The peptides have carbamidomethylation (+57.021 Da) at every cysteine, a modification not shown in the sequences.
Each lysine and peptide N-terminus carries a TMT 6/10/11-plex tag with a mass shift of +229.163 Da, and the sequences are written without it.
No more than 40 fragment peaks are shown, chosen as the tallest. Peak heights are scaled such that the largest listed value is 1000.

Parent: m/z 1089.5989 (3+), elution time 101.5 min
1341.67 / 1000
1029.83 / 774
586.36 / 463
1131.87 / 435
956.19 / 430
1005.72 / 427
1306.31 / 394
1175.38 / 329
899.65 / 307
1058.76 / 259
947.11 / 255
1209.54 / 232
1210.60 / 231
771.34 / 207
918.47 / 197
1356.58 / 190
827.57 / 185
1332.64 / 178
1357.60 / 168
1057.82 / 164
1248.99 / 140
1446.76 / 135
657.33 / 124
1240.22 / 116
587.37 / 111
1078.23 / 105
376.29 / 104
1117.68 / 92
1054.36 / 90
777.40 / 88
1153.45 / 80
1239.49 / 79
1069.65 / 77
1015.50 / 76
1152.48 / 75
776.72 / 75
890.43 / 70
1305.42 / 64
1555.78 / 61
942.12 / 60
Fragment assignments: {"y1": 376.29, "y3": 586.36, "y4": 657.33, "y5": 771.34, "y7": 1005.72, "y8": 1152.48, "y9": 1209.54, "y10": 1356.58, "b11 2+": 777.40, "b12 2+": 827.57, "b14 2+": 899.65, "b15 2+": 956.19, "b16 2+": 1029.83, "b17 2+": 1057.82, "b18 2+": 1131.87, "b21 2+": 1305.42, "b22 2+": 1341.67, "b24 2+": 1446.76, "b15-H2O 2+": 947.11, "y6 or b4": 918.47, "y21 2+ or b19 2+": 1175.38, "y22 2+ or b20 2+": 1248.99, "b22-NH3 2+ or b22-H2O 2+": 1332.64, "y3 isotope": 587.37, "y10 isotope": 1357.60}
Putative peptide: SKPFAFGNSSATGSLFGFSFNAPLK
Confidence in the match: 99%
Modifications: only the fixed ones; Calculated monoisotopic mass: 3265.7744 Da; Bonds covered: 11 of 24; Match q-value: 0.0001; Protein match: E3 SUMO-protein ligase RanBP2 (Ranbp2, Q9ERU9); Residues: 2368-2392; Species: Mus musculus; Observed mass: 3265.775 Da

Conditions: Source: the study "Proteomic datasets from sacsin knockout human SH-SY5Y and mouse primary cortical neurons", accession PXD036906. Sampled organism(s): Mus musculus. Protein digestion was performed with trypsin. These are CID spectra. The fragment scans are low resolution (about ±0.5 m/z).